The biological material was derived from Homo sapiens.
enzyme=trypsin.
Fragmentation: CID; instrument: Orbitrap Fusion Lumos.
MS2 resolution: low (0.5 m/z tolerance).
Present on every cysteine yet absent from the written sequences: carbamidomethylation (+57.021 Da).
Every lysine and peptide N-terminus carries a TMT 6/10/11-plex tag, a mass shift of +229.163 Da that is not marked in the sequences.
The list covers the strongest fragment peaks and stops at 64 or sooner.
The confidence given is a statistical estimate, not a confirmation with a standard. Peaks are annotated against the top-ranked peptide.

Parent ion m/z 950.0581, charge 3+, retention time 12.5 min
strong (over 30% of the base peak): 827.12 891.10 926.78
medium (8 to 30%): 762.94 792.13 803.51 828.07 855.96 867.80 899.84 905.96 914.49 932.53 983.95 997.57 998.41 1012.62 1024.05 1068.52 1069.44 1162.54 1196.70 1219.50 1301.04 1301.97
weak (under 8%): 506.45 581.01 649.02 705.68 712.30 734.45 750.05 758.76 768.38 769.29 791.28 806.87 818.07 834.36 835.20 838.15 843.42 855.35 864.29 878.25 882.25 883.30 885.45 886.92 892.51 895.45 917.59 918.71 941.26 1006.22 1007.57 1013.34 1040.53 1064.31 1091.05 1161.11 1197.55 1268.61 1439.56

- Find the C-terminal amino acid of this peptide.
  Aspartate, symbol D.

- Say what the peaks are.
  712.30 → y6
883.30 → y9 +GGG
997.57 → y11 +GG
1196.70 → y14 +GAA
803.51 → b6
649.02 → b12++
734.45 → b15++ +GGG
762.94 → b16++ +G
827.12 → b18++ +GA
891.10 → b20++ +GA
926.78 → b21++ +A
1069.44 → b26++
1219.50 → b29++ +GEN
1301.04 → b30++ +Y
914.49 → b7-NH3
1068.52 → y12 or b8
998.41 → y11 isotope
1197.55 → y14 isotope

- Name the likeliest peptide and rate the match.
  {"TDNAGDQHGGGGGGGGGAGAAGGGGGGENYDD": 0.99}

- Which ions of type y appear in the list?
  y6, y9, y11 and y14.

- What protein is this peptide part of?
  Heterogeneous nuclear ribonucleoprotein L (HNRNPL, P14866), residues 63 to 94.

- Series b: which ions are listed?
  b6, b12, b15, b16, b18, b20, b21, b26, b29 and b30.

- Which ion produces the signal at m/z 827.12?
  The ion at m/z 827.12 is b18++, corresponding to the first 18 residues (TDNAGDQHGGGGGGGGGA), charge 2+.